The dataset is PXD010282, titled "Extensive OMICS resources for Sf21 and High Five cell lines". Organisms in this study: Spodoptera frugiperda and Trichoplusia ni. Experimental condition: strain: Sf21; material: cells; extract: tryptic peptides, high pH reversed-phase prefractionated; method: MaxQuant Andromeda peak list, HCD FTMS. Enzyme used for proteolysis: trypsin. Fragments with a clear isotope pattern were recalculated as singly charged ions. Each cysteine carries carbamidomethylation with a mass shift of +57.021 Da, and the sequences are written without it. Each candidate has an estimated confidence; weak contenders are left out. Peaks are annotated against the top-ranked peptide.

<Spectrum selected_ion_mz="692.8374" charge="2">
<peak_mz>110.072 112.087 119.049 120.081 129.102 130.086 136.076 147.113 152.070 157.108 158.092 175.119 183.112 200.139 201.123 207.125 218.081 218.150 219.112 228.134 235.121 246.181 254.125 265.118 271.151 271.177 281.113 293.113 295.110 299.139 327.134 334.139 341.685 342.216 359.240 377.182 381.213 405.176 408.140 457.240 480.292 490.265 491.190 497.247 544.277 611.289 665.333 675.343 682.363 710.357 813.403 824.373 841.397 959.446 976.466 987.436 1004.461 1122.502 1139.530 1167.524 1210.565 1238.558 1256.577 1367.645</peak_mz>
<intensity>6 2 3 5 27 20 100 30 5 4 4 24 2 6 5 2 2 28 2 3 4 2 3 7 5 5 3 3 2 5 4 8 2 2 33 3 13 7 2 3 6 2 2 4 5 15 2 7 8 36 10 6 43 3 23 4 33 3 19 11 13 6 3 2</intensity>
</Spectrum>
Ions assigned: y1 +K = 147.113 | y2 +A = 218.150 | y3 +Y = 381.213 | y4 +Y = 544.277 | b2 +RN = 271.151 | b4 +PE = 497.247 | b5 +N = 611.289 | b6 +V = 710.357 | b7 +M = 841.397 | b8 +Y = 1004.461 | b9 +Y = 1167.524 | b10 +A = 1238.558 | y1-H2O = 129.102 | y1-NH3 = 130.086 | y2-H2O = 200.139 | y2-NH3 = 201.123 | y10-H2O = 1210.565 | b2-NH3 = 254.125 | b7-NH3 = 824.373 | b8-NH3 = 987.436 | a6 = 682.363 | a7 = 813.403 | a8 = 976.466 | a9 = 1139.530 | internal MY = 295.110 | internal YY-CO = 299.139 | internal YY = 327.134 | imm(R-NH3) = 112.087 | imm(Y) = 136.076
Best hit: RNPENVMYYAK
Posterior probability: 99%
Modifications: none | Molecular formula: C61H93N17O18S | Calculated mass: 1383.6605 Da | Precursor error: -0.2 ppm | Bonds covered: 8 of 10 | Order not fixed by the main ion series: R1-N2, P3-E4